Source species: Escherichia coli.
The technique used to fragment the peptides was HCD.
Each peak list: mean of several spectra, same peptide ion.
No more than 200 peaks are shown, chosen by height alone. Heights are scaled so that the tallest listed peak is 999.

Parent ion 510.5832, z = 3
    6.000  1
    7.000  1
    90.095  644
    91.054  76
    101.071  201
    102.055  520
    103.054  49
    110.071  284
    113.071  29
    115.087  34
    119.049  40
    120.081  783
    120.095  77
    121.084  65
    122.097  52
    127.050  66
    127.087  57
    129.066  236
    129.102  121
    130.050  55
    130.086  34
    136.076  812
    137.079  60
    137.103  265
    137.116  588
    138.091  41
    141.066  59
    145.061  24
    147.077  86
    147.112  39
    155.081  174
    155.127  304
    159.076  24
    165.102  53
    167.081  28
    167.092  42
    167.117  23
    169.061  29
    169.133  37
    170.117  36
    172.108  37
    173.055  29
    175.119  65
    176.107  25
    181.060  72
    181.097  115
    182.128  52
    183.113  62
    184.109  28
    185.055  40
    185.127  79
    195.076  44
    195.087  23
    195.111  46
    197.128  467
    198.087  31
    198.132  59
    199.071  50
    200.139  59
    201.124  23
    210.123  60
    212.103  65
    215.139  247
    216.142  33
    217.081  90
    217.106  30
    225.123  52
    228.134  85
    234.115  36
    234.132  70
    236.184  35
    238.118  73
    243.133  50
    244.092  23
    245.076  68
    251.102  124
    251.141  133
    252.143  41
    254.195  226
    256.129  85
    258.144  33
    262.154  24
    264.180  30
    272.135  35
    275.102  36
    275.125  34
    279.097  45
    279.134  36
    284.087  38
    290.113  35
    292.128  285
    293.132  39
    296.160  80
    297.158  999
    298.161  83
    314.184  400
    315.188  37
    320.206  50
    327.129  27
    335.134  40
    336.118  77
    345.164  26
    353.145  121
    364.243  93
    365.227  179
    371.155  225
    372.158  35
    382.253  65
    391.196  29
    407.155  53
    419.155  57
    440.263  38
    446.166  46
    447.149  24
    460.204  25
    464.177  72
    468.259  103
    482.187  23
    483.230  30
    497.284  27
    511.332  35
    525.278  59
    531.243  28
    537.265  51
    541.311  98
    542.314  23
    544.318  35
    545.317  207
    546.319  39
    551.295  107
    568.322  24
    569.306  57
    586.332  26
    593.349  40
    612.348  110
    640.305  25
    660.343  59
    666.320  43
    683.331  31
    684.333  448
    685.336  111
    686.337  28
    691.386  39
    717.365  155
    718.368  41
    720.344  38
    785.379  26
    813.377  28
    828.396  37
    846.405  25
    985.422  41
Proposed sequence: FR[+10.0083]PGTDEGDYQVK[+8.0142] (very high)
Modified residues: a heavy SILAC label on R2 and a heavy SILAC label on K13; Chemical formula: C54[13C]12H98N12[15N]6O23; Calculated monoisotopic mass: 1528.7277 Da; Backbone bonds with an ion: 10 of 12; Species: Escherichia coli
Peak assignments: y1 = 155.127, y2 = 254.195, y3 = 382.253, y4 = 545.317, y5 = 660.343, y6 = 717.365, y7 = 846.405, b2 = 314.184, b4 = 468.259, b5 = 569.306, b6 = 684.333, b7 = 813.377, b9 = 985.422, y1-18 = 137.116, y2-18 = 236.184, y3-18 = 364.243, y3-17 = 365.227, y7-18 = 828.396, b2-17 = 297.158, b5-18 = 551.295, b6-18 = 666.320, a4 = 440.263, a5 = 541.311, a7 = 785.379, internal-PGT-18 = 238.118, internal-PGT = 256.129, internal-GDY = 336.118, internal-PGTD = 371.155, internal-YQV = 391.196, internal-DYQ = 407.155, internal-GDYQ = 464.177, imm. Q = 101.071, imm. E = 102.055, imm. F = 120.081, imm. Y = 136.076, imm. F isotope = 121.084, imm. Y isotope = 137.079, b2-17 isotope = 298.161, b2 isotope = 315.188, internal-PGTD isotope = 372.158, a5 isotope = 542.314, y4 isotope = 546.319, b6 isotope = 685.336, b6 2nd isotope = 686.337, y6 isotope = 718.368